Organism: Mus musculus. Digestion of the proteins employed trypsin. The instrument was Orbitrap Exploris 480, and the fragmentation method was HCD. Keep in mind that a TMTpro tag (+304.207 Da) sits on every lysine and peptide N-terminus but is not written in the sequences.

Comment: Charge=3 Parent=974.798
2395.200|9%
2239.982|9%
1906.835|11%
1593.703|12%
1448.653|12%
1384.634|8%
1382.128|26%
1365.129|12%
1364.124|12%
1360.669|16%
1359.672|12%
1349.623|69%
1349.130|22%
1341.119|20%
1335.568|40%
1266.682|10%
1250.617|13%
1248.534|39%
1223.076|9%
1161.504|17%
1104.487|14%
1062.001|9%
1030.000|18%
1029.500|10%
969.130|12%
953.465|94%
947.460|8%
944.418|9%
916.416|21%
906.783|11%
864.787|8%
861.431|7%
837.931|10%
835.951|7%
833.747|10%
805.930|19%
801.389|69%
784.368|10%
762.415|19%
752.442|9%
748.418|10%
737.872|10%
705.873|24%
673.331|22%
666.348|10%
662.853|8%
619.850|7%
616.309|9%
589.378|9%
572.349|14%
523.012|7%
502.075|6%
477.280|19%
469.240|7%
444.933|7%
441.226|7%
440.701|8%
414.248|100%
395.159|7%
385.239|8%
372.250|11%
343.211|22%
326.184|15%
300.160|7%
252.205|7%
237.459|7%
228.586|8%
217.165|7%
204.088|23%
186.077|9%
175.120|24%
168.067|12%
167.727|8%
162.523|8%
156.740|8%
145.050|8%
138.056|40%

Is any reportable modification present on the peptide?
Yes, the following: oxidation on M4.

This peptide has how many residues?
26 amino acid residues.

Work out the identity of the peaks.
{"y1 +R": 175.120, "y3 +PA": 343.211, "y4 +A": 414.248, "y6 +SD": 616.309, "y7 +G": 673.331, "y8 +Q": 801.389, "y9 +D": 916.416, "y11 +GM": 1104.487, "y12 +G": 1161.504, "y13 +S": 1248.534, "y14 +S": 1335.568, "y15 +L": 1448.653, "b2 +RQ": 589.378, "b11²⁺": 737.872, "b13²⁺ +LS": 837.931, "y3-NH3": 326.184, "y8-NH3": 784.368, "y20-H2O²⁺": 944.418, "b2-NH3": 572.349, "b9-CH4SO": 1266.682, "p-CH4SO³⁺": 953.465, "p-NH3³⁺": 969.130}

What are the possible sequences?
RQPM[+15.9949]PSPSEGSLSSGGMDQGSDAPAR 99%

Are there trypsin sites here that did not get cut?
1 missed, following R1.

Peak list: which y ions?
y1, y3, y4, y6, y7, y8, y9, y11, y12, y13, y14 and y15.